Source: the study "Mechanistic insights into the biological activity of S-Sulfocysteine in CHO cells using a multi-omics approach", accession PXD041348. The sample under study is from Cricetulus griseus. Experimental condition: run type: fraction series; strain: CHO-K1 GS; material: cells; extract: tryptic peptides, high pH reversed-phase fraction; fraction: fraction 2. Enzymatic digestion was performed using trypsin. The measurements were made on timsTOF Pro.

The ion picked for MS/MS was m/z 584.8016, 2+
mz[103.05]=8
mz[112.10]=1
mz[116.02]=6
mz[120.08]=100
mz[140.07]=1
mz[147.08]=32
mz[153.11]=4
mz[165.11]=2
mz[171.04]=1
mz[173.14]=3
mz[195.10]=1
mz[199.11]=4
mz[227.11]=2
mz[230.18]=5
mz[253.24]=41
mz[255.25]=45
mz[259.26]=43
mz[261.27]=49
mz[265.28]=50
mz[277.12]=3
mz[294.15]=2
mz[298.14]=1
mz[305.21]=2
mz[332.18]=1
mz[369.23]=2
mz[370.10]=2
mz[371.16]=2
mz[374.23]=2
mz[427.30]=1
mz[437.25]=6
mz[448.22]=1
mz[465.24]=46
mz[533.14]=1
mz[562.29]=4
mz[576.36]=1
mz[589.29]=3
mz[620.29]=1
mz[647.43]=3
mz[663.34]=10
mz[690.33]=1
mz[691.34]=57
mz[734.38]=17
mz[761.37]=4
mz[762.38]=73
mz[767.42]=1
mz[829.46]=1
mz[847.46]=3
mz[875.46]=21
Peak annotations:
147.08	y1 +Q
294.15	y2 +F
465.24	b1 +[TMTpro]-C[Carbamidomethyl]
562.29	b2 +P
691.34	b3 +E
762.38	b4 +A
875.46	b5 +L
277.12	y2-NH3
589.29	y5-H2O
437.25	a1
663.34	a3
734.38	a4
298.14	int. PEA
120.08	imm. F
305.21	whole tag
Candidate peptides:
1) [TMTpro]-C[Carbamidomethyl]PEALFQ: 50%
2) [TMTpro]-C[Carbamidomethyl]PEAIFQ: 50%
Neutral mass: 1167.589 Da